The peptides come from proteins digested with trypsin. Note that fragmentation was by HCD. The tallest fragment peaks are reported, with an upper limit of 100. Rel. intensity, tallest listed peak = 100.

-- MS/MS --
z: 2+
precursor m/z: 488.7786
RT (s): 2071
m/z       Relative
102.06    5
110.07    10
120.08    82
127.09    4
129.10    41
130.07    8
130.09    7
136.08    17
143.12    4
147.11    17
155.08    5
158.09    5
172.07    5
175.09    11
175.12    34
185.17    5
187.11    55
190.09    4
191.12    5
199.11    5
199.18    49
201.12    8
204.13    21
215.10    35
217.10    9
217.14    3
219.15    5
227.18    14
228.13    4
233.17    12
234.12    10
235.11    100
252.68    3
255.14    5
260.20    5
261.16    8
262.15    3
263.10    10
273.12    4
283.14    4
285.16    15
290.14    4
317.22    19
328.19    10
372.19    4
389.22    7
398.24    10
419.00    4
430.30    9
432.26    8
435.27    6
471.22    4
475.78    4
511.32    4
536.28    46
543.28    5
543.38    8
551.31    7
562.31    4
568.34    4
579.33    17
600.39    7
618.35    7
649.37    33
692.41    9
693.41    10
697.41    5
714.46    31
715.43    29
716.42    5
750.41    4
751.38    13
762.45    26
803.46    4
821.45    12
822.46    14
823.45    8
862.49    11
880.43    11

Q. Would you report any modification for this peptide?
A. No, none to report.

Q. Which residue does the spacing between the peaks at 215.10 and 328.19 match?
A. Gap 113.09: leucine or isoleucine (L/I), residue mass 113.08.

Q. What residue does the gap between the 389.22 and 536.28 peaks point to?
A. The distance between the peaks is 147.06, which fits the residue mass of phenylalanine (F), 147.07.

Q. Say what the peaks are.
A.
120.08: imm(F)
158.09: y(1)-NH3
175.12: y(1)
187.11: a(2)
215.10: b(2)
273.12: y(2)-NH3
290.14: y(2)
328.19: b(3)
372.19: y(3)-NH3
389.22: y(3)
536.28: y(4)
649.37: y(5)
762.45: y(6)

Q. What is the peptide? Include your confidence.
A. DVLLFVDR
Certainty: confident
Also possible: none
Another precursor seems to contribute: LIIGDKEIFGISR [z=3] - b(2) 227.18, y(2) 262.15, y(4) 432.26, y(5) 579.33, y(6) 692.41, y(7) 821.45